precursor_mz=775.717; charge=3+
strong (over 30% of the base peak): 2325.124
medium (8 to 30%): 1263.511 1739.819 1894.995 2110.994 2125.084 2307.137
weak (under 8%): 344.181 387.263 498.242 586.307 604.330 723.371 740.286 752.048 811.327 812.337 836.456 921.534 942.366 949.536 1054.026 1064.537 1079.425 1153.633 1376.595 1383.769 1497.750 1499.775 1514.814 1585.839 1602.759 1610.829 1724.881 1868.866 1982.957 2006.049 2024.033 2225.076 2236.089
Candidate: TLELEHLILPSHMAC[+57.0215]C[+57.0215]LC[+57.0215]K 0.99
Modifications: carbamidomethylation on C15, carbamidomethylation on C16 and carbamidomethylation on C18; Molecular formula: C99H165N27O29S4; Monoisotopic mass: 2324.1149 Da; Matched intensity: 66%; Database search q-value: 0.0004; Protein: Leucine rich repeat containing 37 (Lrrc37, A2A9H6); Organism: Mus musculus; Precursor neutral mass: 2324.129 Da; Order not fixed by the main ion series: T1-L2, P10-S11, C15-K19
Fragment ions:
  740.286 y5+
  811.327 y6+
  942.366 y7+
  1079.425 y8+
  1263.511 y10+
  1376.595 y11+
  1602.759 y13+
  1739.819 y14+
  1868.866 y15+
  2110.994 y17+
  344.181 b3+
  586.307 b5+
  723.371 b6+
  836.456 b7+
  949.536 b8+
  1383.769 b12+
  1514.814 b13+
  1585.839 b14+
  2325.124 prec+
  812.337 y6+ isotope

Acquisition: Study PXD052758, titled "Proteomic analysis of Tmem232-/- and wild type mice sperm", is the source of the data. Sample: Mus musculus. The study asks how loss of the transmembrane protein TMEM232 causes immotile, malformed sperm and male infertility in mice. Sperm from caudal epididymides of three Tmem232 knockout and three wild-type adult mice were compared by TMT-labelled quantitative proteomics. Sample conditions: material: sperm from caudal epididymis; time: 8 weeks old; multiplexed genotypes: Tmem232 knockout and wild type. Proteins were proteolysed with trypsin. Analysis was carried out on timsTOF Pro. Note that fragments of known charge are reported as if singly charged.